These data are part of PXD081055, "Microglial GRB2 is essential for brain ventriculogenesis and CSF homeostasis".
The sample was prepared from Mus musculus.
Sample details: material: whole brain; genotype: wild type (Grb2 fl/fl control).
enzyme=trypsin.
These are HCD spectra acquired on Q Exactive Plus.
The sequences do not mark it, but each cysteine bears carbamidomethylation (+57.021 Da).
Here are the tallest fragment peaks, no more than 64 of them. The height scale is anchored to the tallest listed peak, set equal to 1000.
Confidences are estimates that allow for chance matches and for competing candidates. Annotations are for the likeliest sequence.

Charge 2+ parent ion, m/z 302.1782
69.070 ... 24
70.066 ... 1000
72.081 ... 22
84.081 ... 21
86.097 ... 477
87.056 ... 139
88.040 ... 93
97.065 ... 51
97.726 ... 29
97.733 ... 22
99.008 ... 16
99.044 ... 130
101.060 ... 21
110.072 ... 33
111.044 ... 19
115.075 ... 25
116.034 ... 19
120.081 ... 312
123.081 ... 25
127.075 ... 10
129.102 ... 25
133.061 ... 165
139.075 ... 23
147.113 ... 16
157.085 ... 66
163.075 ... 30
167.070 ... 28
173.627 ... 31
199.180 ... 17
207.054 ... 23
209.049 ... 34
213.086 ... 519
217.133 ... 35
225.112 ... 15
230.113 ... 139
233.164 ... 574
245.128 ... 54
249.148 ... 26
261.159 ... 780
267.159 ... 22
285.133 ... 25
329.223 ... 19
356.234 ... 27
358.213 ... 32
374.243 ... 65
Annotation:
y1 147.113
y3 261.159
y4 374.243
b3 230.113
y1-H2O 129.102
K-NH3 immonium 84.081
L/I immonium 86.097
Best match: SAAIGGK
Match confidence: about even
Precursor neutral mass: 602.342 Da